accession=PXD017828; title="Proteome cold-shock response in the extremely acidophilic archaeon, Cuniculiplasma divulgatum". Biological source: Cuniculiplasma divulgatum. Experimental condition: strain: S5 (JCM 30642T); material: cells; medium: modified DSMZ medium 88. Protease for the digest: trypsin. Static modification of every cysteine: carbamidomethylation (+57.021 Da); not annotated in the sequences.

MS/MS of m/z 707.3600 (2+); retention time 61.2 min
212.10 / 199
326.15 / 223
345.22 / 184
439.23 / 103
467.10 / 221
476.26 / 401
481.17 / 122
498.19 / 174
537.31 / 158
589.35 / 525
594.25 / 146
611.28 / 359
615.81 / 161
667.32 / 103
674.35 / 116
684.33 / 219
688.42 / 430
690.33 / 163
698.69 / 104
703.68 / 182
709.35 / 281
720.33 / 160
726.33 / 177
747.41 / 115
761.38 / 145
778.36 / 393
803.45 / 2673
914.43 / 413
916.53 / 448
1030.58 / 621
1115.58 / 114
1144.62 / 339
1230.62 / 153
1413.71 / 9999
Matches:
- GDPNNIDVIMGIR: 99%
Calculated monoisotopic mass: 1412.7082 Da
Precursor error: -1.9 ppm
Bonds covered: 8 of 12
Organism: Cuniculiplasma divulgatum
Residues the ladder does not order: G1-P3, G11-R13
Peak assignments:
212.10 / 199 ?
326.15 / 223 internal PNN
345.22 / 184 y3
439.23 / 103 internal PNNI
467.10 / 221 ?
476.26 / 401 y4
481.17 / 122 b5-NH3
498.19 / 174 b5
537.31 / 158 ?
589.35 / 525 y5
594.25 / 146 b6-NH3
611.28 / 359 b6
615.81 / 161 ?
667.32 / 103 ?
674.35 / 116 ?
684.33 / 219 ?
688.42 / 430 y6
690.33 / 163 ?
698.69 / 104 ?
703.68 / 182 ?
709.35 / 281 ?
720.33 / 160 ?
726.33 / 177 ?
747.41 / 115 ?
761.38 / 145 ?
778.36 / 393 ?
803.45 / 2673 y7
914.43 / 413 ?
916.53 / 448 y8
1030.58 / 621 y9
1115.58 / 114 ?
1144.62 / 339 y10
1230.62 / 153 ?
1413.71 / 9999 prec